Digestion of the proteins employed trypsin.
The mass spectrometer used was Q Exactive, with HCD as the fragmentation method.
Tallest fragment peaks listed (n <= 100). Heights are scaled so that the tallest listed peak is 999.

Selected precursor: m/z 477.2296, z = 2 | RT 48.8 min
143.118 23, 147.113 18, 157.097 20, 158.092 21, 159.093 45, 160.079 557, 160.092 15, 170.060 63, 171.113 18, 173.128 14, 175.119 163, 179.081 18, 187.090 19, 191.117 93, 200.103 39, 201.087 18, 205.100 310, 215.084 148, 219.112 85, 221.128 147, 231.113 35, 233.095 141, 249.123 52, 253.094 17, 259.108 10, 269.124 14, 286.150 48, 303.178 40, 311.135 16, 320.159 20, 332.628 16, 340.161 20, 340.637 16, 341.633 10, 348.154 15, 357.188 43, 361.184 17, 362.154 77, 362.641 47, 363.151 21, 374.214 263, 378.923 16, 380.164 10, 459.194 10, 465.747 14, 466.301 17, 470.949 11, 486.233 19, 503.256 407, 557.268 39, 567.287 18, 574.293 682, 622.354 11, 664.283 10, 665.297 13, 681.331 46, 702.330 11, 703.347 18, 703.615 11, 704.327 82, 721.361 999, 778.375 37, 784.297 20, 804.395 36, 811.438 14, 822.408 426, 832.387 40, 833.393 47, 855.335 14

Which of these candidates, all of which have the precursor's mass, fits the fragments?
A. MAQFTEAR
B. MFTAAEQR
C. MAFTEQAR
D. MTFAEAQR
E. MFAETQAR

D, MTFAEAQR. Per candidate, the matched b and y ions number 2 for A, 6 for B, 4 for C, 10 for D and 3 for E.

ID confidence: 99%
Ions assigned: y1-NH3 at 158.092; y1 at 175.119; internal-FA-CO at 191.117; internal-AQ at 200.103; internal-AE at 201.087; a2 at 205.100; b2-H2O at 215.084; internal-FA at 219.112; internal-TF-CO at 221.128; internal-TF-H2O at 231.113; b2 at 233.095; internal-TF at 249.123; y2-NH3 at 286.150; y2 at 303.178; internal-TFA at 320.159; internal-FAE at 348.154; y3-NH3 at 357.188; y6(2+) at 361.184; b3-H2O at 362.154; y3 at 374.214; b3 at 380.164; y4-NH3 at 486.233; y4 at 503.256; y5-NH3 at 557.268; y5 at 574.293; y6-H2O at 703.347; y6 at 721.361; y7-H2O at 804.395; y7 at 822.408